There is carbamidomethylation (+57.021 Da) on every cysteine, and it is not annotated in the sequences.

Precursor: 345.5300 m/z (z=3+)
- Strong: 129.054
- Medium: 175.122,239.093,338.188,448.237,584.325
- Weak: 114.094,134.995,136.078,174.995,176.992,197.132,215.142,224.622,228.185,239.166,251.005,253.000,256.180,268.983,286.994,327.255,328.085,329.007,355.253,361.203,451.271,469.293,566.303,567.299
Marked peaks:
y1 +R 175.122
y2 +Y 338.188
y3 +L 451.271
y4 +D 566.303
b2 +RV 256.180
b3 +V 355.253
b4 +N 469.293
b5 +D 584.325
b5-NH3 567.299
a2 228.185
a3 327.255
imm(Y) 136.078
Sequences that fit: {"RVVNDLYR": 0.90}
Chemical formula: C45H75N15O13 | Theoretical neutral mass: 1033.5669 Da | Bonds covered: 6 of 7 | Protein: Protein LRATD2 (LRATD2, Q96KN1) | Position in protein: 165-172 | Species: Homo sapiens | Observed mass: 1033.568 Da | Residues whose order the peaks leave open: R1-V2

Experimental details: The sample is from Homo sapiens. The experiment used HCD for fragmentation.